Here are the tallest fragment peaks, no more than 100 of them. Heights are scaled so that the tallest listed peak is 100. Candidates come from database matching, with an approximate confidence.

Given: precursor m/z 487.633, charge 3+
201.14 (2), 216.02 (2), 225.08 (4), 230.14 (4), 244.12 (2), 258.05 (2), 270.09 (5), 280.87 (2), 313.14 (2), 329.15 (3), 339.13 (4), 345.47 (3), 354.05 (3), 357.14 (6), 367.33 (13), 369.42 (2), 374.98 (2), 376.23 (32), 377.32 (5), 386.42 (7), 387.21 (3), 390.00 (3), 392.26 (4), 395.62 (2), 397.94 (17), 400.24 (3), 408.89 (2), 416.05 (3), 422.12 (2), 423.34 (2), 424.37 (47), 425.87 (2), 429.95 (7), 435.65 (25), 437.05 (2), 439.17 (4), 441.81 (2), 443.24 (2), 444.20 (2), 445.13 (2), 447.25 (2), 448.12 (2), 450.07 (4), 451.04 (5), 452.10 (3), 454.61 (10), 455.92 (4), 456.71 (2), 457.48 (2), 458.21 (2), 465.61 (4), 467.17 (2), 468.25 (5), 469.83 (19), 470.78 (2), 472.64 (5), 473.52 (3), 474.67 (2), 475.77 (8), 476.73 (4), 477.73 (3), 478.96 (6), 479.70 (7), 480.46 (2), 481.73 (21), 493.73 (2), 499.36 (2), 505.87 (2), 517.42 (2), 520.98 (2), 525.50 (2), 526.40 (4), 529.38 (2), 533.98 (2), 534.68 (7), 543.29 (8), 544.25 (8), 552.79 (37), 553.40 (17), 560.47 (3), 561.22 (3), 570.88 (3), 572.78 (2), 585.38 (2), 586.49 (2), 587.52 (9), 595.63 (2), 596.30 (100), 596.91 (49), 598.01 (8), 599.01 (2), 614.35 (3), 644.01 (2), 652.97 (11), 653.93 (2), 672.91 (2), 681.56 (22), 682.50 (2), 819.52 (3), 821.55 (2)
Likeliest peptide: VGISQENK[TMT6plex]K[TMT6plex]
Assignment confidence: 99%
Other candidates: -
Mods: a TMT 6/10/11-plex tag on K8 and a TMT 6/10/11-plex tag on K9
Formula: C58[13C]8H115N15[15N]2O19
Explained intensity: 54%
Bond coverage: 7 of 8
From protein: PSME3-interacting protein (PSME3IP1, Q9GZU8)
Protein positions: 122-130
Neutral mass: 1459.877 Da
Fragment ions: 270.09 is b3, 357.14 is b4, 367.33 is y2^2, 376.23 is y1, 377.32 is y1 M+1, 397.94 is y6^3, 424.37 is y3^2, 435.65 is y7^3, 454.61 is y8^3, 481.73 is precursor-18^3, 543.29 is b8^2, 552.79 is y5^2, 587.52 is y6-18^2, 596.30 is y6^2, 614.35 is b6, 652.97 is y7^2, 681.56 is y8^2

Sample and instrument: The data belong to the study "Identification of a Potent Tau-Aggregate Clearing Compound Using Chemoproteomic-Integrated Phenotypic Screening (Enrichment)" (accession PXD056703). The biological material was derived from Homo sapiens. Recorded for this sample: strain: SH-SY5Y; material: cell lysate; extract: streptavidin enrichment of probe-labelled proteins. enzyme=trypsin. MS2 spectra: CID, acquired on Orbitrap Fusion Lumos. Fragment tolerance: 0.5 m/z.